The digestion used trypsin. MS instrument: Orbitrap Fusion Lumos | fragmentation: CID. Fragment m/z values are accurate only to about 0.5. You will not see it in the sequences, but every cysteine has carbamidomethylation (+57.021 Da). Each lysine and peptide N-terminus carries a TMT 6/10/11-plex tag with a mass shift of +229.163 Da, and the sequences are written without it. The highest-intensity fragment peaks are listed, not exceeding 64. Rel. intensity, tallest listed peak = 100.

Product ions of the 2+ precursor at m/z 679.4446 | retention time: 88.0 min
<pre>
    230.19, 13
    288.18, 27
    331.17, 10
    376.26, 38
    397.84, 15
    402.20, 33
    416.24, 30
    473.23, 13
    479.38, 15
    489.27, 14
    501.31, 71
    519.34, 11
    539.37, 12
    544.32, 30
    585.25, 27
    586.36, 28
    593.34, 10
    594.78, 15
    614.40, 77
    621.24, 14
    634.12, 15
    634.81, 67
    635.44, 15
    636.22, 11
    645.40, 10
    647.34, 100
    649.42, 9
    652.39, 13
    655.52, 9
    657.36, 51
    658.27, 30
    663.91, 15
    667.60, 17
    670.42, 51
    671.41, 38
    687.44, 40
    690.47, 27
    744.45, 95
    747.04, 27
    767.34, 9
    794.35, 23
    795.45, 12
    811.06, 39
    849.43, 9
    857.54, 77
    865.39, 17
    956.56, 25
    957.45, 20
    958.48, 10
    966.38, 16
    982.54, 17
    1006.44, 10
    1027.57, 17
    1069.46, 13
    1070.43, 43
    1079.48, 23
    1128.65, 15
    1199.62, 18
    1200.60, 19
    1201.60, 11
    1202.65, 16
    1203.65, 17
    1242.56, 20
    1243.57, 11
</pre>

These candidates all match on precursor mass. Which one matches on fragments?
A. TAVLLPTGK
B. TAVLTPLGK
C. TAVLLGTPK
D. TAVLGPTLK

D; TAVLGPTLK. Matched b and y ion counts: 10 for A, 10 for B, 11 for C and 13 for D.

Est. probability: 0.99
Labelled peaks:
331.17	b1+
376.26	y1+
402.20	b2+
473.23	a3+
489.27	y2+
501.31	b3+
586.36	a4+
614.40	b4+
670.42	prec-H2O++
687.44	y4+
744.45	y5+
857.54	y6+
956.56	y7+
982.54	b8+
1027.57	y8+